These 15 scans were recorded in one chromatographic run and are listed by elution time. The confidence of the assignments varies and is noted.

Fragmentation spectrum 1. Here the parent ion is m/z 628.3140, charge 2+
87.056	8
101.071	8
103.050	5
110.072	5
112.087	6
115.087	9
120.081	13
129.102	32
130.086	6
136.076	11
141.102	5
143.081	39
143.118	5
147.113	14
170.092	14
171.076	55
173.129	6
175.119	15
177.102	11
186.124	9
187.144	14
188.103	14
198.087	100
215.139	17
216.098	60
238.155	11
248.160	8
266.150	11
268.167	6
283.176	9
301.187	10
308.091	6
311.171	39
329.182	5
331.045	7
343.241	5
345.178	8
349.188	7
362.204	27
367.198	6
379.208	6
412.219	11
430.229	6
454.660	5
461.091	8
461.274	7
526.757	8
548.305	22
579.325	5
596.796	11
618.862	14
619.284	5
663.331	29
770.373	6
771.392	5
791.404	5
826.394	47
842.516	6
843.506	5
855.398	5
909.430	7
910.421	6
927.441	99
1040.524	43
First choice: [Carbamidomethyl]-GTITYDSVNTK, probability 0.70; alternatively none of these, probability 0.30
Observed mass: 1254.613 Da
Marked peaks: {"a1": 87.056, "y1-H2O": 129.102, "y1-NH3": 130.086, "Y immonium": 136.076, "y1": 147.113, "int. TI-CO": 187.144, "a2": 188.103, "b2-H2O": 198.087, "int. TI": 215.139, "b2": 216.098, "y2": 248.160, "a3": 301.187, "b3-H2O": 311.171, "b3": 329.182, "y3-NH3": 345.178, "y3": 362.204, "b4-H2O": 412.219, "b4": 430.229, "y4": 461.274, "y5": 548.305, "y6": 663.331, "y7": 826.394, "y8-H2O": 909.430, "y8-NH3": 910.421, "y8": 927.441, "y9": 1040.524}

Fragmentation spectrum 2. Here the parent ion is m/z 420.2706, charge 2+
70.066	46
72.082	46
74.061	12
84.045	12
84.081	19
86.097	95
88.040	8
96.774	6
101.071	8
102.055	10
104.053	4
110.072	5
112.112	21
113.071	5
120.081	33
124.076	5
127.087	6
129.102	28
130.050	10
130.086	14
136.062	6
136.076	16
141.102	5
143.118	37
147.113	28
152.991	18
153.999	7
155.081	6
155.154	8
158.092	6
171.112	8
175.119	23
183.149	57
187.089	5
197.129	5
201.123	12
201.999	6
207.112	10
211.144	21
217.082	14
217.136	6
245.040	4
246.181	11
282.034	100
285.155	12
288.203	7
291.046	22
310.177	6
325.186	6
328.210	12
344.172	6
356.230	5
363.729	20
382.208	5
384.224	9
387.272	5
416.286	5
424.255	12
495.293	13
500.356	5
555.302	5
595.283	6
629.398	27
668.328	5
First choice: [Delta:H(2)C(2)]-LAGGVAVVK, probability 0.85; alternatively none of these, probability 0.15
Mods: an acetaldehyde adduct on the N-terminus; Observed mass: 838.527 Da; Stretches of unproven order: L1-A2
Marked peaks: {"V immonium": 72.082, "K-NH3 immonium": 84.081, "L/I immonium": 86.097, "a1": 112.112, "y1-H2O": 129.102, "y1-NH3": 130.086, "y1": 147.113, "a2": 183.149, "b2": 211.144, "y2": 246.181, "int. AGGV": 285.155, "b4": 325.186, "y4": 416.286, "b5": 424.255, "b6": 495.293, "y7": 629.398}

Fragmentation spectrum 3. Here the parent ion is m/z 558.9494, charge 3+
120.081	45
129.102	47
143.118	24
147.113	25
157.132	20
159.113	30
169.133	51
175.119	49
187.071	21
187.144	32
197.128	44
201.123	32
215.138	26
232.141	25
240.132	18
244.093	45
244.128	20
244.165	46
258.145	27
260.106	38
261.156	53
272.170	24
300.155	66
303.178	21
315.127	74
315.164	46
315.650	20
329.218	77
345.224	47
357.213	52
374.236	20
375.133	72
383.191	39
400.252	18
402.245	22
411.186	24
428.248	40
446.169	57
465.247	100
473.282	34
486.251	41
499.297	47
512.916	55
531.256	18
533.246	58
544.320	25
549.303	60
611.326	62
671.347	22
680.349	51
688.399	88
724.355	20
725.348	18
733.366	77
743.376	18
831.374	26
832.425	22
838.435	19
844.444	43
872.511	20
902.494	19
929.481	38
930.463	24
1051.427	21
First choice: FRDNPLVC[Carbamidomethyl]GDPNIR at M+2, probability 0.90
Mods: carbamidomethylation on C8; Observed mass: 1673.826 Da (M+2 peak); Stretches of unproven order: F1-N4, G9-D10, N12-I13
Marked peaks: {"F immonium": 120.081, "y1": 175.119, "b5²⁺": 315.650, "y3": 402.245, "y4": 499.297, "b4": 533.246, "y6": 671.347, "b6": 743.376, "y7": 831.374}

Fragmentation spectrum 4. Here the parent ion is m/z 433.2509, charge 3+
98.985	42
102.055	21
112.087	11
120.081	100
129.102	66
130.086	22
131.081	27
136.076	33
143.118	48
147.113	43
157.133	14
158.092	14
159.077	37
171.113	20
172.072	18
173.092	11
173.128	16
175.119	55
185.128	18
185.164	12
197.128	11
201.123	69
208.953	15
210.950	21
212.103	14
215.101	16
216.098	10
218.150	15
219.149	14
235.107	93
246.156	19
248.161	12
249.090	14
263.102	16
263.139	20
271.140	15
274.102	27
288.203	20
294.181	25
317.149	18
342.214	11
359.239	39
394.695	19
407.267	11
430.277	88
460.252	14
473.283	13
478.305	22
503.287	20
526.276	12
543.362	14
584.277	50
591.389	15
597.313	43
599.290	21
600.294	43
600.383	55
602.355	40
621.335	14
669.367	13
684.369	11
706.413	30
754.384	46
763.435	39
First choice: DRPGTGLGLALAR at M+1, probability 0.99
Mods: none; Observed mass: 1296.731 Da (M+1 peak); Stretches of unproven order: D1-G6
Marked peaks: {"R-NH3 immonium": 112.087, "y1-NH3": 158.092, "y1": 175.119, "int. GTG": 216.098, "y2": 246.156, "y3-NH3": 342.214, "y3": 359.239, "y4": 430.277, "y5": 543.362, "b6": 584.277, "y6": 600.383, "b8": 754.384}

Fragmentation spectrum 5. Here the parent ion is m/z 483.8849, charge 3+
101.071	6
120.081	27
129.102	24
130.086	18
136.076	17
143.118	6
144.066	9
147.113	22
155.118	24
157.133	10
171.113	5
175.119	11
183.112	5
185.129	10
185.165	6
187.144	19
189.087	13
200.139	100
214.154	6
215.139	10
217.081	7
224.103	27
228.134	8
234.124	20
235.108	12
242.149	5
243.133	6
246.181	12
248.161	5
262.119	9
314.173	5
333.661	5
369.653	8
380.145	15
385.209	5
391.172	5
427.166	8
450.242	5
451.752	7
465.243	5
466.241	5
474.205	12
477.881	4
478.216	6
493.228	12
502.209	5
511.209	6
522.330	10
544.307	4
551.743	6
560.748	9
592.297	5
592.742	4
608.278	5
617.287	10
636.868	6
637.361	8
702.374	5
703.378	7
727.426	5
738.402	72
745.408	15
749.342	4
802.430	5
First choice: DTLVVGDDTFTTK with a calcium ion in place of two protons (+37.947 Da); the site is not settled, probability 0.40; alternatively none of these, probability 0.60
Observed mass: 1448.633 Da
Marked peaks: {"F immonium": 120.081, "y1-H2O": 129.102, "y1-NH3": 130.086, "y1": 147.113, "a2": 189.087, "b2": 217.081, "y2": 248.161, "precursor-H2O³⁺": 477.881, "precursor-NH3³⁺": 478.216, "y9-H2O²⁺": 502.209, "y9²⁺": 511.209, "y10-H2O²⁺": 551.743, "y10²⁺": 560.748, "y11-H2O²⁺": 608.278, "y11²⁺": 617.287}

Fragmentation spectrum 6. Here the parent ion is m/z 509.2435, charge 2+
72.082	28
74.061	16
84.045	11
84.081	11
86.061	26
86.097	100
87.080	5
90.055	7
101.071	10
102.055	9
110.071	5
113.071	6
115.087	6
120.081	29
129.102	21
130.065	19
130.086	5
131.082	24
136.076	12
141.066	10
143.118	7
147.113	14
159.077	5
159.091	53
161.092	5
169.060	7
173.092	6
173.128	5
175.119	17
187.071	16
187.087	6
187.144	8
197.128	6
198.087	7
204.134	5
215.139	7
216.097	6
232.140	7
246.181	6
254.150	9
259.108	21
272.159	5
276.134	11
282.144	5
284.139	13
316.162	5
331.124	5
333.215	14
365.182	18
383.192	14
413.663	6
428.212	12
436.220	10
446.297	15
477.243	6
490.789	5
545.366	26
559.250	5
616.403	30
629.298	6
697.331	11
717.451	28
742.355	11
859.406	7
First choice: [Carbamidomethyl]-TGDKPWWA, probability 0.45; alternatively none of these, probability 0.55
Observed mass: 1016.472 Da
Marked peaks: {"T immonium": 74.061, "K-NH3 immonium": 84.081, "y1": 90.055, "a1": 131.082, "b1": 159.077, "W immonium": 159.091, "b2-H2O": 198.087, "b2": 216.097, "y2": 276.134, "b3": 331.124, "b6": 742.355, "y7": 859.406}

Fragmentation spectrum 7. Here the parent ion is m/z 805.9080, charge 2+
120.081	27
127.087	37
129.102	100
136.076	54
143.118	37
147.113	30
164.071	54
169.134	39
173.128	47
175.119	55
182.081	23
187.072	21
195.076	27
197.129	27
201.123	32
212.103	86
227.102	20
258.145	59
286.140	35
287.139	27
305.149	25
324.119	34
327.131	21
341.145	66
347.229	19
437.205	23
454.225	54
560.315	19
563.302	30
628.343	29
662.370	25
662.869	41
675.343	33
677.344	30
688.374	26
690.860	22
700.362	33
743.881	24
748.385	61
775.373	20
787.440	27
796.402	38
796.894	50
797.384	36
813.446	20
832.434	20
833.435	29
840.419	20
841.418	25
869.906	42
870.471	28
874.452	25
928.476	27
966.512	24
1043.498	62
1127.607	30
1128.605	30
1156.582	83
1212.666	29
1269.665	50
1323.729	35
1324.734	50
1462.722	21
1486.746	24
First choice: NPELLDDLHSESLK at M+1, probability 0.99
Mods: none; Observed mass: 1609.801 Da (M+1 peak); Stretches of unproven order: S10-E11, S12-L13
Marked peaks: {"y1-H2O": 129.102, "y1": 147.113, "b2-NH3": 195.076, "b2": 212.103, "b3-NH3": 324.119, "b3": 341.145, "y3": 347.229, "b4-NH3": 437.205, "b4": 454.225, "y5": 563.302, "y12-H2O²⁺": 690.860, "y6": 700.362, "y13²⁺": 748.385, "precursor-H2O²⁺": 796.402, "precursor-NH3²⁺": 796.894, "y7": 813.446, "y8": 928.476, "y9": 1043.498, "y10": 1156.582, "y11": 1269.665}

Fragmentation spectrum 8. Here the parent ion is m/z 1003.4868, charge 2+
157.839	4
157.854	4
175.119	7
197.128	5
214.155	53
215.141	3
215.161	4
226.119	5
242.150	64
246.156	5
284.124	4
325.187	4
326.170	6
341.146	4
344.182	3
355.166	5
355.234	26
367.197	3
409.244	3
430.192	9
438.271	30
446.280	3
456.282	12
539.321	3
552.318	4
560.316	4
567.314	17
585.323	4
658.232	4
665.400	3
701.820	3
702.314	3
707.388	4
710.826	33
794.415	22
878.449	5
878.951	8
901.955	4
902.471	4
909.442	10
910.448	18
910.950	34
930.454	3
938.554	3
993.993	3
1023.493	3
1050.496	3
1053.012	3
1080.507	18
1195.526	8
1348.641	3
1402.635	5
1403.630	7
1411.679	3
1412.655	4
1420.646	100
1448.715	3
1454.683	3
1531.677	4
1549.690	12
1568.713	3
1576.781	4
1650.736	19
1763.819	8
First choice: [Carbamidomethyl]-APVLNLQTSGSHWQPADAG, probability 0.40; alternatively none of these, probability 0.60
Observed mass: 2004.959 Da
Marked peaks: {"b2": 226.119, "b3": 325.187, "y5": 430.192, "b4": 438.271, "b5": 552.318, "b6": 665.400, "b17²⁺": 930.454, "y12-H2O": 1195.526, "b13": 1448.715, "y14": 1454.683, "y15": 1568.713, "b14": 1576.781, "y17-NH3": 1763.819}

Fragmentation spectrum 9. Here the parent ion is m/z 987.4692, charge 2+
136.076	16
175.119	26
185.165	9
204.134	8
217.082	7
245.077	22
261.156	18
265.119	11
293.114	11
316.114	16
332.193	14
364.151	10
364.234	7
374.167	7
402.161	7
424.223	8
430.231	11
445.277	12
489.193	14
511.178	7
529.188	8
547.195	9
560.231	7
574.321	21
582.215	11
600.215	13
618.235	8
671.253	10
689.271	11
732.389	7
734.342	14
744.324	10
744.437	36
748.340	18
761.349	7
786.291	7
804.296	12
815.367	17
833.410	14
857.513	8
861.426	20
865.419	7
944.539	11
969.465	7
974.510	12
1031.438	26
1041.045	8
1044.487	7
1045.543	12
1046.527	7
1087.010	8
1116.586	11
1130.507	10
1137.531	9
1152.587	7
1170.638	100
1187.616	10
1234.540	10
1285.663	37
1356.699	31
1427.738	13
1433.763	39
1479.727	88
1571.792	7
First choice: no reliable match
Observed mass: 1972.924 Da

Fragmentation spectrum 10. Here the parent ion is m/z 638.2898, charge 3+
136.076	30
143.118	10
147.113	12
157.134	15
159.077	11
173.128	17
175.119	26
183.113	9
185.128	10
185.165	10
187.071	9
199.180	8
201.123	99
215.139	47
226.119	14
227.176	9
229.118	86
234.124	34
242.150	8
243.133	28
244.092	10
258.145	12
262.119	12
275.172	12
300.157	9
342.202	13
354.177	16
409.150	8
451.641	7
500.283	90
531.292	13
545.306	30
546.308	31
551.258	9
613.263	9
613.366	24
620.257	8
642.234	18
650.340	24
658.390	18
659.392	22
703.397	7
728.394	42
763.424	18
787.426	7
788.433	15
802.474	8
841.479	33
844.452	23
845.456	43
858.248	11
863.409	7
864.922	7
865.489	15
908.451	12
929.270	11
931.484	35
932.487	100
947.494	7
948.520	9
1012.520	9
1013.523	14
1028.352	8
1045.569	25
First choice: IEGADFTDAVLDLPQQK plus an iron(III) ion in place of three protons (+52.911 Da), site not determined, probability 0.90
Observed mass: 1911.848 Da
Marked peaks: {"y1": 147.113, "a2": 215.139, "b2": 243.133, "y2-NH3": 258.145, "y2": 275.172, "b3": 300.157, "int. LDL": 342.202, "int. PQQ": 354.177, "y4": 500.283, "y5": 613.366, "y6": 728.394, "y7": 841.479}

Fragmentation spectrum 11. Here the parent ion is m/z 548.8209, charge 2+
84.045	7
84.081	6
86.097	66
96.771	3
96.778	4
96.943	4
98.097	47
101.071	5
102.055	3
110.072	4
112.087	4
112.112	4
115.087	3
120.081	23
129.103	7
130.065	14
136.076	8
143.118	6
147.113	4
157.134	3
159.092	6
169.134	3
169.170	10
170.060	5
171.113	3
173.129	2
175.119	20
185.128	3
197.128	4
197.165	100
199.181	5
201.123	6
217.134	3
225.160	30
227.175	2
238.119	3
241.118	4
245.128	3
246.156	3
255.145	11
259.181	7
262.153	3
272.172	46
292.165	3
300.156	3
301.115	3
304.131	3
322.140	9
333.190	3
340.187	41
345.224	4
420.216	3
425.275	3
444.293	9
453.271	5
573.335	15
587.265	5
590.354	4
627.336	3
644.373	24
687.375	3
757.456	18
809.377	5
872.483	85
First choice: [Delta:H(2)C(2)]-VVDLAEVVAR, probability 0.85; alternatively none of these, probability 0.15
Mods: an acetaldehyde adduct on the N-terminus; Observed mass: 1095.627 Da; Stretches of unproven order: V1-V2
Marked peaks: {"E-H2O immonium": 84.045, "L/I immonium": 86.097, "a1": 98.097, "E immonium": 102.055, "R-NH3 immonium": 112.087, "int. VA-CO": 143.118, "int. LA-CO": 157.134, "int. VA": 171.113, "y1": 175.119, "int. LA": 185.128, "a2": 197.165, "b2": 225.160, "y2": 246.156, "int. DLA": 300.156, "b3": 340.187, "y3": 345.224, "a4": 425.275, "y4": 444.293, "b4": 453.271, "y5": 573.335, "y6": 644.373, "y7": 757.456, "y8": 872.483}

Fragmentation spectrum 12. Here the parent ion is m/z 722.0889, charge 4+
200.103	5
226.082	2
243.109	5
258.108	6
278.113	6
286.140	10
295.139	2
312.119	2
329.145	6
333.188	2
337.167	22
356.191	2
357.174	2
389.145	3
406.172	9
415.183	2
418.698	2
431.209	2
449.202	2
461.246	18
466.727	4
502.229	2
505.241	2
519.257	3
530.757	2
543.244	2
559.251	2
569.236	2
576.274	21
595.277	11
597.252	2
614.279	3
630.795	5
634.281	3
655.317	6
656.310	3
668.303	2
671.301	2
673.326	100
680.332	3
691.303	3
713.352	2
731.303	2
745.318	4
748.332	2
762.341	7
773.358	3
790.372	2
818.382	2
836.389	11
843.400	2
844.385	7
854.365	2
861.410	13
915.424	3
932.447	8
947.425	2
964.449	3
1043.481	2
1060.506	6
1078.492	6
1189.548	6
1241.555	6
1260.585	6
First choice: LAGNYDQVAQEAVDAVYNQYPN[Deamidated]GATGR, probability 0.99
Mods: deamidation on N22; Observed mass: 2884.326 Da; Stretches of unproven order: L1-N4, V13-V16, G23-A24, T25-R27
Marked peaks: {"int. AQ": 200.103, "int. NQ": 243.109, "int. QE": 258.108, "int. NY": 278.113, "int. AVD": 286.140, "int. AQE": 329.145, "y3": 333.188, "y7²⁺": 337.167, "b4": 356.191, "int. AVDA": 357.174, "int. YNQ": 406.172, "int. EAVD": 415.183, "y8²⁺": 418.698, "int. DAVY": 449.202, "y5": 461.246, "b5-NH3": 502.229, "int. VYNQ": 505.241, "b5": 519.257, "y6-NH3": 559.251, "int. YNQY": 569.236, "y6": 576.274, "b6": 634.281, "y7-H2O": 655.317, "y7": 673.326, "b7-NH3": 745.318, "b7": 762.341, "y8-H2O": 818.382, "y8": 836.389, "b8-H2O": 843.400, "b8-NH3": 844.385, "b8": 861.410, "b9-NH3": 915.424, "b9": 932.447, "y9-NH3": 947.425, "y9": 964.449, "b10-NH3": 1043.481, "b10": 1060.506, "y10": 1078.492, "b11": 1189.548, "y11": 1241.555, "b12": 1260.585}

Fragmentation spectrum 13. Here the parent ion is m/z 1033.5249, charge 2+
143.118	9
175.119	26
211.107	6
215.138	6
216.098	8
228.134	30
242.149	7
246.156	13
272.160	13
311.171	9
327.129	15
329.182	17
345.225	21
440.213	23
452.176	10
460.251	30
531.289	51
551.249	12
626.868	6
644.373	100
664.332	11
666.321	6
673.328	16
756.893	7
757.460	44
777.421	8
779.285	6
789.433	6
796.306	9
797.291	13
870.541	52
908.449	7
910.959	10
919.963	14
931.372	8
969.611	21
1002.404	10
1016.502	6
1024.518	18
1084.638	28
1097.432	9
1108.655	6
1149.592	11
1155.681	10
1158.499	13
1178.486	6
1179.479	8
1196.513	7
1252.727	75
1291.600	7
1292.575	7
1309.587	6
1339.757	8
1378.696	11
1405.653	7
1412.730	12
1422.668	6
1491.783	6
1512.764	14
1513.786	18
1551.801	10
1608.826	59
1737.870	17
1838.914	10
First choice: LNTEGD[Dehydrated]DSPADVLILADVAR, probability 0.45; alternatively LNTEGDD[Dehydrated]SPADVLILADVAR, probability 0.45
The peaks do not settle the modification site.
Observed mass: 2065.035 Da
Marked peaks (best match): {"y1": 175.119, "b2-NH3": 211.107, "int. NT": 216.098, "b2": 228.134, "y2": 246.156, "b3-H2O": 311.171, "b3": 329.182, "y3": 345.225, "b4-H2O": 440.213, "y4": 460.251, "y5": 531.289, "y12²⁺": 626.868, "y6": 644.373, "y7": 757.460, "b8-H2O": 796.306, "b8-NH3": 797.291, "y8": 870.541, "y18-H2O²⁺": 910.959, "y18²⁺": 919.963, "y9": 969.611, "precursor-H2O²⁺": 1024.518, "y10": 1084.638, "b11": 1097.432, "y11": 1155.681, "b12-H2O": 1178.486, "b12-NH3": 1179.479, "b12": 1196.513, "y12": 1252.727, "b13-NH3": 1292.575, "b13": 1309.587, "y13": 1339.757, "b14-NH3": 1405.653, "b14": 1422.668, "y15": 1551.801, "y16": 1608.826, "y17": 1737.870, "y18": 1838.914}

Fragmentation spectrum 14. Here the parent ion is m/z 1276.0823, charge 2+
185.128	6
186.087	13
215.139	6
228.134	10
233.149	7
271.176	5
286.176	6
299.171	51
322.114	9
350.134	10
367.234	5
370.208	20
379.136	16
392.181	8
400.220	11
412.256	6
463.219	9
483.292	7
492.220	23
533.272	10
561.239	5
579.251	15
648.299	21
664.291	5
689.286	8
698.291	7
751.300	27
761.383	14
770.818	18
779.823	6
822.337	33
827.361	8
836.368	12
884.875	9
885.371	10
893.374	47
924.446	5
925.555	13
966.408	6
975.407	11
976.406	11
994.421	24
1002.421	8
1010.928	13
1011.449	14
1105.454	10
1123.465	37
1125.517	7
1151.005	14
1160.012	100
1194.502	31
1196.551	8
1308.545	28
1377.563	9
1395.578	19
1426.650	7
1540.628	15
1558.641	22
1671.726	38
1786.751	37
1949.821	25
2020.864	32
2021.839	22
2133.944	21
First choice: SN[Ammonia-loss]HGLSGDAATEANSYIDYAINALT, probability 0.70; alternatively none of these, probability 0.30
Observed mass: 2550.150 Da
Marked peaks: {"int. AI": 185.128, "int. AN": 186.087, "y2-H2O": 215.139, "int. IN": 228.134, "y2": 233.149, "y3-H2O": 286.176, "int. AIN": 299.171, "b3": 322.114, "int. DYA": 350.134, "int. AINA": 370.208, "b4": 379.136, "int. YID": 392.181, "y4-H2O": 400.220, "int. INAL": 412.256, "int. IDYA": 463.219, "b5": 492.220, "b6-H2O": 561.239, "b6": 579.251, "b15-H2O²⁺": 689.286, "b15²⁺": 698.291, "b8": 751.300, "b16-H2O²⁺": 770.818, "b16²⁺": 779.823, "b9": 822.337, "b17-H2O²⁺": 827.361, "b17²⁺": 836.368, "b18-H2O²⁺": 884.875, "b18-NH3²⁺": 885.371, "b10": 893.374, "b19-H2O²⁺": 966.408, "b19²⁺": 975.407, "b11-H2O": 976.406, "b11": 994.421, "b20-NH3²⁺": 1002.421, "b20²⁺": 1010.928, "b12-H2O": 1105.454, "b12": 1123.465, "b23-H2O²⁺": 1151.005, "b23²⁺": 1160.012, "b13": 1194.502, "b14": 1308.545, "b15-H2O": 1377.563, "b15": 1395.578, "b16-H2O": 1540.628, "b16": 1558.641, "b17": 1671.726, "b18": 1786.751, "b19": 1949.821, "b20": 2020.864, "b21": 2133.944}

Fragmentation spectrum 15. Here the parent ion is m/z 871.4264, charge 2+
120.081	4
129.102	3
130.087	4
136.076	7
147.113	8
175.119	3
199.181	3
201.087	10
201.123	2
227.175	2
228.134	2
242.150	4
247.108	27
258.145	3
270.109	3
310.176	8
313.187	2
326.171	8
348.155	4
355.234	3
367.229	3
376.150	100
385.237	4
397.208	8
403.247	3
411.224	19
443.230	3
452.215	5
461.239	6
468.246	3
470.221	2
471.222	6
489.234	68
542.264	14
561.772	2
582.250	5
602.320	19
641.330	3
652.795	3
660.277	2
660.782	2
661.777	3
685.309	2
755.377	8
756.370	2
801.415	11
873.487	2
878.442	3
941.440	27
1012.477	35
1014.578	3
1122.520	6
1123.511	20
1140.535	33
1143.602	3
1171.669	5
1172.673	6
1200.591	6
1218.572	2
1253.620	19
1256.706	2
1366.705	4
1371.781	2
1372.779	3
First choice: [Formyl]-FAELIQAADNVMTYK, probability 0.90
Mods: formylation on the N-terminus; Observed mass: 1740.838 Da; Stretches of unproven order: F1-A2, A8-D9
Marked peaks: {"F immonium": 120.081, "y1-H2O": 129.102, "y1-NH3": 130.087, "Y immonium": 136.076, "y1": 147.113, "int. LI-CO": 199.181, "int. AE": 201.087, "int. LI": 227.175, "int. IQ": 242.150, "b2": 247.108, "y2": 310.176, "int. IQA": 313.187, "a3": 348.155, "int. LIQ": 355.234, "b3": 376.150, "y3": 411.224, "a4": 461.239, "y8²⁺": 471.222, "b4": 489.234, "y4": 542.264, "y10-H2O²⁺": 561.772, "b5": 602.320, "y5": 641.330, "y6": 755.377, "b7": 801.415, "y8": 941.440, "y9": 1012.477, "y10-H2O": 1122.520, "y10-NH3": 1123.511, "y10": 1140.535, "b11": 1200.591, "y11": 1253.620, "y12": 1366.705}

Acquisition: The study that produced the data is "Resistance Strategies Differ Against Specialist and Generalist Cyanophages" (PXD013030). Sample details: organism: Synechococcus; treatment: cyanophage infection. The proteins underwent trypsin digestion. Data were collected with HCD fragmentation on Q Exactive.